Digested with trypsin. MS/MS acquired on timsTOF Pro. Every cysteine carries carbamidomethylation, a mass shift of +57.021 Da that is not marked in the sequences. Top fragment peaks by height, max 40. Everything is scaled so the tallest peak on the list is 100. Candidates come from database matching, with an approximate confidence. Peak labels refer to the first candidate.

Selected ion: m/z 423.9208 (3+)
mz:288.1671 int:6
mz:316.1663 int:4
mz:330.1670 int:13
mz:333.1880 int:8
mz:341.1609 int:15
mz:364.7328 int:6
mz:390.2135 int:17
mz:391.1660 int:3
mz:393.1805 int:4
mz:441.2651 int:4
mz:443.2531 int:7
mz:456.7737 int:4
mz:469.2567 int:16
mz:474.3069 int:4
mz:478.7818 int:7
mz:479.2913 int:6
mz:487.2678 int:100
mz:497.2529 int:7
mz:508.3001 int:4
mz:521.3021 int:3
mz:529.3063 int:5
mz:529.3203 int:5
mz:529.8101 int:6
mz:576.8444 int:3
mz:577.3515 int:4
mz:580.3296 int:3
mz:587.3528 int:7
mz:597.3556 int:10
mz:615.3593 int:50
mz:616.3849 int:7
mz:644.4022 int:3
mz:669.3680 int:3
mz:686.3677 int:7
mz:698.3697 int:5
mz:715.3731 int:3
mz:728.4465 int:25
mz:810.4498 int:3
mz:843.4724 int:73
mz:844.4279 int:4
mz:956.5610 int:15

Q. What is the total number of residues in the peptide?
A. Its length is 11 residues.

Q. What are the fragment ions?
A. 316.1663 [y2-17]; 330.1670 [int(TID)]; 333.1880 [y2]; 341.1609 [int(PGW)]; 390.2135 [y3]; 443.2531 [int(LTID)]; 469.2567 [y4-18]; 478.7818 [y8(2+)]; 487.2678 [y4]; 529.3063 [y9(2+)]; 529.8101 [y9(2+) iso1]; 576.8444 [y10-18(2+)]; 577.3515 [y10-18(2+) iso1]; 615.3593 [y5]; 728.4465 [y6]; 843.4724 [y7]; 956.5610 [y8]

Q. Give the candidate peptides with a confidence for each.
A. VLTIDIKPGWK
Certainty: 90%

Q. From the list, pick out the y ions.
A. y2, y3, y4, y5, y6, y7, y8 and y9.

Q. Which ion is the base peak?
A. m/z 487.2678, ion y4, the last 4 residues (PGWK), charge 1+.

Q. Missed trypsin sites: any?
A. It has none.